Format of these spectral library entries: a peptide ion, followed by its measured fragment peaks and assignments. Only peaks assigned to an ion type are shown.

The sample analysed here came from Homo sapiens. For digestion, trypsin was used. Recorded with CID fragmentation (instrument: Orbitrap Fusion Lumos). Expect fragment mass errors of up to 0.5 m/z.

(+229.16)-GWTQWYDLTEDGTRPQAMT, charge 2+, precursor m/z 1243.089
[
1783.79 = 0.11 [y_15]
1624.78 = 0.56 [b_11]
1607.76 = 0.08 [b_11-NH3]
1597.78 = 0.09 [y_14]
1509.69 = 0.04 [b_10]
1434.70 = 0.09 [y_13]
1381.70 = 0.08 [b_9 iso1]
1380.72 = 0.08 [b_9]
1320.66 = 0.45 [y_12 iso1]
1319.67 = 0.50 [y_12]
1279.69 = 0.09 [b_8]
1206.61 = 0.10 [y_11]
1166.65 = 0.62 [b_7]
1149.58 = 0.05 [b_7-NH3]
1082.84 = 0.12 [b_16++]
1051.54 = 0.12 [b_6]
977.48 = 0.06 [y_9 iso1]
976.48 = 0.12 [y_9]
888.53 = 0.14 [b_5]
862.46 = 0.54 [y_8 iso1]
861.45 = 1.00 [y_8]
860.58 = 0.10 [a_5]
843.48 = 0.07 [y_8-H2O]
799.48 = 0.05 [y_14++]
702.46 = 0.14 [b_4]
574.40 = 0.05 [b_3]
473.27 = 0.05 [b_2]
]
Conf.: secure, 99%